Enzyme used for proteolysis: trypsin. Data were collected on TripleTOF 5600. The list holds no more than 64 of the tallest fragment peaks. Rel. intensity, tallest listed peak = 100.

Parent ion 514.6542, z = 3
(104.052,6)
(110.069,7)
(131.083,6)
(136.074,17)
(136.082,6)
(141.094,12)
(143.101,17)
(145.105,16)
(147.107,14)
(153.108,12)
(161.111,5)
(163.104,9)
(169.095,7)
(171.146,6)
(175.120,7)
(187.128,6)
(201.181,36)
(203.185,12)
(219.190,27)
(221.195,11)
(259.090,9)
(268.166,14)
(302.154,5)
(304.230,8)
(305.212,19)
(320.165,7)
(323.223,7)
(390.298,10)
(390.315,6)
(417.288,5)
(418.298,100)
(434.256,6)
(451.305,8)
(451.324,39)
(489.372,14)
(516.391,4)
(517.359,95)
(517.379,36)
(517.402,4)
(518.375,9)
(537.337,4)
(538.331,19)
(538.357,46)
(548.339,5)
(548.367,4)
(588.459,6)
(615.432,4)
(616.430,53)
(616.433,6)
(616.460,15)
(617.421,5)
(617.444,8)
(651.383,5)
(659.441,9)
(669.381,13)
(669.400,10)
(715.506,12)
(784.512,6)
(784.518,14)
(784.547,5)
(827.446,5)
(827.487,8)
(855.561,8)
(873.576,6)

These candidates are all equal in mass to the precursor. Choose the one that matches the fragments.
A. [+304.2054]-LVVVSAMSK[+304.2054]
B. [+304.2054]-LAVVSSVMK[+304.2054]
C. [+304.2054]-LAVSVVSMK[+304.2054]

The answer is A. Per candidate, the matched b and y ions number 9 for A, 2 for B and 4 for C.

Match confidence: firm, 99%
Labelled peaks: 104.052 imm(M), 305.212 whole tag, 390.298 a1, 418.298 b1, 451.324 y1, 489.372 a2, 517.359 b2, 538.357 y2, 616.433 b3, 651.383 y3-H2O, 669.381 y3, 715.506 b4, 784.518 b5-H2O, 827.446 y5, 855.561 b6-H2O, 873.576 b6